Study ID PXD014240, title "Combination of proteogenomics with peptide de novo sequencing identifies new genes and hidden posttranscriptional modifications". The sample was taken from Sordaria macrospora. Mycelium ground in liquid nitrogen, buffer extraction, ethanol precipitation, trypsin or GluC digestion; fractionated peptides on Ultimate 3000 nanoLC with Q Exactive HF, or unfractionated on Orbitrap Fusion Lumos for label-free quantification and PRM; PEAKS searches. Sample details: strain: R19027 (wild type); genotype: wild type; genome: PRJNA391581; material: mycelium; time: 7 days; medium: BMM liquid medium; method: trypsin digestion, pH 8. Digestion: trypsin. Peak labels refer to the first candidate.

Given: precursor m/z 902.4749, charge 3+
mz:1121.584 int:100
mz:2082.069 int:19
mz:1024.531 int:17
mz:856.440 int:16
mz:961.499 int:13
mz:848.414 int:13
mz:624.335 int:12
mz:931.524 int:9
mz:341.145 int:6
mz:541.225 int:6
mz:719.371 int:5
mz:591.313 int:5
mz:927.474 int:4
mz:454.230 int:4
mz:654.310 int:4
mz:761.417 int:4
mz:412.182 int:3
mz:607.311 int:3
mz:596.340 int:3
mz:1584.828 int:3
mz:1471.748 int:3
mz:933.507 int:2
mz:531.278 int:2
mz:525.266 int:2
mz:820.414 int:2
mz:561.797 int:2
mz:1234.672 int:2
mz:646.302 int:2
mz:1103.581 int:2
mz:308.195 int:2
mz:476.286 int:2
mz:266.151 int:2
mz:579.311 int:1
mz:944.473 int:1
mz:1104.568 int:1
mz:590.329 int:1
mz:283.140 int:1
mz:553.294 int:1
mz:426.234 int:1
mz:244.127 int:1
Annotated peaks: 1121.584 -> y11, 2082.069 -> y20, 1024.531 -> y10, 856.440 -> y8, 624.335 -> b6, 931.524 -> b9, 341.145 -> internal PDQ, 541.225 -> internal PANEE, 591.313 -> internal PPAPID, 927.474 -> y9, 454.230 -> internal PDQL, 654.310 -> internal PANEEL, 412.182 -> internal APDQ, 607.311 -> b6-17, 596.340 -> a6, 1584.828 -> b15, 1471.748 -> b14, 531.278 -> y5, 1234.672 -> y12, 646.302 -> y6, 1103.581 -> y11-18, 308.195 -> internal LPP, 476.286 -> internal PPLPA, 266.151 -> internal PPA, 1104.568 -> y11-17, 590.329 -> internal PPLPAN, 283.140 -> internal PAN, 426.234 -> y4-18, 244.127 -> y2
Best hit: VAPDQLPPLPANEELPPAPIDSSID(-h2o)K, very low
Measured neutral mass: 2704.403 Da